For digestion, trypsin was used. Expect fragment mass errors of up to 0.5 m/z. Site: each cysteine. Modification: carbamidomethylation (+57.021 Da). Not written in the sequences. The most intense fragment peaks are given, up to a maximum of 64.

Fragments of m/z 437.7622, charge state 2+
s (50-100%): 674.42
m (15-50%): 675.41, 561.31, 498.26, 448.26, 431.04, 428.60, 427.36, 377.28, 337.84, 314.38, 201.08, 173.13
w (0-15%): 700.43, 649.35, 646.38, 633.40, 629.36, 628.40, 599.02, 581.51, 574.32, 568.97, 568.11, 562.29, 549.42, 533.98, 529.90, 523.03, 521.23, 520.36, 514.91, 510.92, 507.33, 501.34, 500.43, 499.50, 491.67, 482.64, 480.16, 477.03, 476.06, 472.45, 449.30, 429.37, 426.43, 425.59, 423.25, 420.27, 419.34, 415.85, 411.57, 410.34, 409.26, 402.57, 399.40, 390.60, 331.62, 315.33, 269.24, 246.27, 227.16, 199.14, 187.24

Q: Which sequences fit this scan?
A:
- SIILAMAR | firm

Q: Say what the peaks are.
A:
a2	173.13
b2	201.08
y2	246.27
b3	314.38
y6++	337.84
y3	377.28
b4-H2O	409.26
b4	427.36
y4	448.26
y4 iso1	449.30
b5	498.26
y5	561.31
y5 iso1	562.29
y6	674.42
y6 iso1	675.41
b7	700.43

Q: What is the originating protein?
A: Nicastrin (A0A8W8LG29), residues 275 to 282; number of other genes with the same peptide: 5.

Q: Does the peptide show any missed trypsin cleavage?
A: None were missed.

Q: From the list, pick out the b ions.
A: b2, b3, b4, b5 and b7.

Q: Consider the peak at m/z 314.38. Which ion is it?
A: The signal at m/z 314.38 is annotated b3: the first 3 residues (SII), charge 1+.